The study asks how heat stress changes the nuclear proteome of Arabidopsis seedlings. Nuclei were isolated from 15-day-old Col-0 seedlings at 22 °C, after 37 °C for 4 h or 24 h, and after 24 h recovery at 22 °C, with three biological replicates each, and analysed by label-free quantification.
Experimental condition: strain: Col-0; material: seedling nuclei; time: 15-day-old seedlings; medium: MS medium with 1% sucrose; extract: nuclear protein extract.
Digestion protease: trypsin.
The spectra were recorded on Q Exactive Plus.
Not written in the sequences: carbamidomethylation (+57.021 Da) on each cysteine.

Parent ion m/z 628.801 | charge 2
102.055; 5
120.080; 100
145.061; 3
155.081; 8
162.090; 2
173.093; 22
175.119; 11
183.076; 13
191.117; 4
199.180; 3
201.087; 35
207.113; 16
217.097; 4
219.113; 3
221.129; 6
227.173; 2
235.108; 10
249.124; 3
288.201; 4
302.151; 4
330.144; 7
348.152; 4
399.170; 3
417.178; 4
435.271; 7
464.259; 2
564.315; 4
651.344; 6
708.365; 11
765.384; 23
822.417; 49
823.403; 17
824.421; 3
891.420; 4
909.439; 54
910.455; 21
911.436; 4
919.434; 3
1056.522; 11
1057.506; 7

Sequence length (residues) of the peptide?
12 residues long.

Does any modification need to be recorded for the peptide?
Nope.

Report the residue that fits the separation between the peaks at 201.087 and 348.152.
The gap is 147.065, which matches phenylalanine (F), residue mass 147.068.

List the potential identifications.
EAFSGGGSEFLR
Match confidence: high
Alternative assignments: none

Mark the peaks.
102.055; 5 a1
120.080; 100 imm. F
145.061; 3 int SG
155.081; 8 unassigned
162.090; 2 unassigned
173.093; 22 a2
175.119; 11 y1
183.076; 13 b2-18
191.117; 4 int AF-28
199.180; 3 unassigned
201.087; 35 b2
207.113; 16 int FS-28
217.097; 4 int FS-18
219.113; 3 int AF
221.129; 6 unassigned
227.173; 2 unassigned
235.108; 10 int FS
249.124; 3 unassigned
288.201; 4 y2
302.151; 4 unassigned
330.144; 7 b3-18
348.152; 4 b3
399.170; 3 unassigned
417.178; 4 b4-18
435.271; 7 y3
464.259; 2 unassigned
564.315; 4 y4
651.344; 6 y5
708.365; 11 y6
765.384; 23 y7
822.417; 49 y8
823.403; 17 unassigned
824.421; 3 unassigned
891.420; 4 y9-18
909.439; 54 y9
910.455; 21 unassigned
911.436; 4 unassigned
919.434; 3 unassigned
1056.522; 11 y10
1057.506; 7 unassigned

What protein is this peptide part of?
15.7 kDa heat shock protein, peroxisomal (HSP15.7, Q9FHQ3), residues 80 to 91; it is shared, with other genes numbering 1.

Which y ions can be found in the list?
y1, y2, y3, y4, y5, y6, y7, y8, y9 and y10.